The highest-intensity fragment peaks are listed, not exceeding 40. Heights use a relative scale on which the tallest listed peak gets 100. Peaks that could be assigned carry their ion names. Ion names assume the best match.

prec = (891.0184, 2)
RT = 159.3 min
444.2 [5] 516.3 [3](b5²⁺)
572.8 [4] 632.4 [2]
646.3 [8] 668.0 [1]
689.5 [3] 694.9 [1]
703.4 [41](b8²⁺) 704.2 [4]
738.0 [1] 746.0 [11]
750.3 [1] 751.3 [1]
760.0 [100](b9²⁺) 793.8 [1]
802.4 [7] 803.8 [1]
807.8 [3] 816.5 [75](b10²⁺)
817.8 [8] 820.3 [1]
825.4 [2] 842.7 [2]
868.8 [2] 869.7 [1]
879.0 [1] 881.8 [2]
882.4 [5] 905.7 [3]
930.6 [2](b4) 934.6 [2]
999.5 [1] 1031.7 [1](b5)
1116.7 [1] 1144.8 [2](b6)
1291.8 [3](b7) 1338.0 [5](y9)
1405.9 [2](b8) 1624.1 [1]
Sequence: [TMT6plex]-VDK[TMT6plex]ETLFNLIM (confident, 99%)
Mods: a TMT 6/10/11-plex tag on the N-terminus and a TMT 6/10/11-plex tag on K3 | Monoisotopic mass: 1780.0210 Da | Share of listed intensity explained: 73% | Backbone bonds with an ion: 8 of 10 | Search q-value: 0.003 | Species: Paratrimastix pyriformis

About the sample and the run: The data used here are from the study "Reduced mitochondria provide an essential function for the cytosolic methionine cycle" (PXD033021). The sample was taken from Paratrimastix pyriformis. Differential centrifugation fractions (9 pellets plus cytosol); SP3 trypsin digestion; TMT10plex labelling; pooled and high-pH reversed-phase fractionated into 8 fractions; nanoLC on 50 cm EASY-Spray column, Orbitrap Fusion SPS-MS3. Proteins were digested with trypsin. The measurements used Orbitrap Fusion as the mass spectrometer and CID for fragmentation. MS2 resolution: low (0.5 m/z tolerance).